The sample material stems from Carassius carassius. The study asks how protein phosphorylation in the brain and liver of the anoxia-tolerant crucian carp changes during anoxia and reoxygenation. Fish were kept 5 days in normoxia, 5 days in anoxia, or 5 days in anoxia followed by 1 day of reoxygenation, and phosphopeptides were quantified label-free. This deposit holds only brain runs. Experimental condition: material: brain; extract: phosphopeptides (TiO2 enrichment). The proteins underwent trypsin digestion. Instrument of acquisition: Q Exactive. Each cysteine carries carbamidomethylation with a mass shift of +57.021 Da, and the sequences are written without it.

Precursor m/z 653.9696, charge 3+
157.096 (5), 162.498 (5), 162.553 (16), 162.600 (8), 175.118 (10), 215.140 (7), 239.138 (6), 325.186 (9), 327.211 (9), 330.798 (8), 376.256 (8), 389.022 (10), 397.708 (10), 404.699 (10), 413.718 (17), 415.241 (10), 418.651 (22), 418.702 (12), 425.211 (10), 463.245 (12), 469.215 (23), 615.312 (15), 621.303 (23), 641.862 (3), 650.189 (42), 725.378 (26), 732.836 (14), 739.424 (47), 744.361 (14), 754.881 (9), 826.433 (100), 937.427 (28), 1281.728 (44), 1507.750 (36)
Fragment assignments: 376.256 -> y3 +KTK, 725.378 -> y6 +SFD, 826.433 -> y7 +T, 413.718 -> y7++, 463.245 -> y8++ +V, 1507.750 -> y13, 404.699 -> b7-H3PO4++, 937.427 -> b8-H3PO4, 469.215 -> b8-H3PO4++, 621.303 -> parent-H3PO4+++, 325.186 -> int. PNL
Likeliest peptide: (ac)-S(ph)DKPNLEEVTSFDKTK, 90%
Monoisotopic mass: 1958.8874 Da; Precursor mass error: -0.2 ppm; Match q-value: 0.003; Protein: Thymosin beta (LOC113052908, A0A6P6KLJ3); Position in protein: 2-17; Measured neutral mass: 1958.887 Da